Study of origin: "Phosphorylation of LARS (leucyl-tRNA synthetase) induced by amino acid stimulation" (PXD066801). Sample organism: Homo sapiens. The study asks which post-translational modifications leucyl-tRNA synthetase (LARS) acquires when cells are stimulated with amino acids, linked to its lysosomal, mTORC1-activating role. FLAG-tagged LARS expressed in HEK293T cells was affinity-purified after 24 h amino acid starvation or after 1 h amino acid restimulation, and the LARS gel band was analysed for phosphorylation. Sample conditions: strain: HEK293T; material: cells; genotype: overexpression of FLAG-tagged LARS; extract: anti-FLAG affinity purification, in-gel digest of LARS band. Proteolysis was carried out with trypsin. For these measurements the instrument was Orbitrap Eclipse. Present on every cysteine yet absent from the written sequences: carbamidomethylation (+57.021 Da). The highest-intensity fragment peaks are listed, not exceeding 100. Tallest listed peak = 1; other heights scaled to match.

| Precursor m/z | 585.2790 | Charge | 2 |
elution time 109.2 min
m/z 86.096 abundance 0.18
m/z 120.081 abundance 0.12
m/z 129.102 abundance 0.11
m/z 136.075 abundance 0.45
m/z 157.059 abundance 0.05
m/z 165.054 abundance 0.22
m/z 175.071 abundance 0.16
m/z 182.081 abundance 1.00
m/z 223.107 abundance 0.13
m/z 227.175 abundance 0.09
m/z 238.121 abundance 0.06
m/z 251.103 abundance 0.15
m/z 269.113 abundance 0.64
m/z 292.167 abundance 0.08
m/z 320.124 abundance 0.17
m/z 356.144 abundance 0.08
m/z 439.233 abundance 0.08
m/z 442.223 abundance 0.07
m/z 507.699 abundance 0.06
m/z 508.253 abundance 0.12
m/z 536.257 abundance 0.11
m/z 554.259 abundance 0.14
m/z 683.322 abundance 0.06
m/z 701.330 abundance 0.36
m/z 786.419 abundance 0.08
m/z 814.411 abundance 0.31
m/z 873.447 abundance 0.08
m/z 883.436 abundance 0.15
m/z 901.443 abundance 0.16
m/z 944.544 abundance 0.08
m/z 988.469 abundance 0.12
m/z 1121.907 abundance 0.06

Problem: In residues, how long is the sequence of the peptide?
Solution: The peptide is 9 residues long.

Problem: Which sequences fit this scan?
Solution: KYFDFLSSY [confident]

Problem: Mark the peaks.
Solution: 86.10 [immonium L/I] | 120.08 [immonium F] | 136.08 [immonium Y] | 157.06 [int(SS-H2O)] | 175.07 [int(SS)] | 182.08 [y1] | 251.10 [y2-H2O] | 269.11 [y2] | 292.17 [b2] | 356.14 [y3] | 439.23 [b3] | 442.22 [b7-H2O++] | 554.26 [b4] | 683.32 [b5-H2O] | 701.33 [b5] | 786.42 [a6] | 814.41 [b6] | 873.45 [a7] | 883.44 [b7-H2O] | 901.44 [b7] | 988.47 [b8]